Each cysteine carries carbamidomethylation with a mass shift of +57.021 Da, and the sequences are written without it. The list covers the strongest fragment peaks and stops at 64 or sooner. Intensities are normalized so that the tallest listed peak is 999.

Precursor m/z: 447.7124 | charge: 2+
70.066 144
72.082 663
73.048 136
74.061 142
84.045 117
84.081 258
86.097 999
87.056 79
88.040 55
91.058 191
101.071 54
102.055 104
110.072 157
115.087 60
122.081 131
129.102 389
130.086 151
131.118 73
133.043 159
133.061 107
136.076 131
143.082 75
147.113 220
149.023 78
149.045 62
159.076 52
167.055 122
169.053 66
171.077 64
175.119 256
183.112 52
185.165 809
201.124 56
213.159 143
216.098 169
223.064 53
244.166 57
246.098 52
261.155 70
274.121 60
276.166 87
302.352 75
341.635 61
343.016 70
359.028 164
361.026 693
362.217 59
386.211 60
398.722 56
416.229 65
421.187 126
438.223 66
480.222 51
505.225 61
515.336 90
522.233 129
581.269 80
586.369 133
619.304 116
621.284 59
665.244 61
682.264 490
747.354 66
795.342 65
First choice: VICTCGGK
Confidence in the match: near certain
Mods: only the fixed ones
Intensity explained: 51%
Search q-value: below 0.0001
Precursor neutral mass: 893.410 Da
Order taken from the database: none
Assigned peaks: [(147.113, "y1"), (261.155, "y3"), (421.187, "y4"), (522.233, "y5"), (682.264, "y6"), (341.635, "y6^2"), (795.342, "y7"), (213.159, "b2"), (129.102, "y1-H2O"), (130.086, "y1-NH3"), (665.244, "y6-NH3"), (185.165, "a2"), (274.121, "IC internal"), (72.082, "imm V"), (74.061, "imm T"), (84.081, "imm K-NH3"), (86.097, "imm L/I"), (133.043, "imm C(cam)")]

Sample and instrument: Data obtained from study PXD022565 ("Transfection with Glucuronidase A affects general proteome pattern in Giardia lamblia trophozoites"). The biological source of the sample is Giardia duodenalis assemblage B. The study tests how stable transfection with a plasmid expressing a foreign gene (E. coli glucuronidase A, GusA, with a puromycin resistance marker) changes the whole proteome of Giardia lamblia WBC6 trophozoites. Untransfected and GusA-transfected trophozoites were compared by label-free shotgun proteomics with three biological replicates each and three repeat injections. The digest was prepared with trypsin. Acquisition: HCD on Q Exactive HF.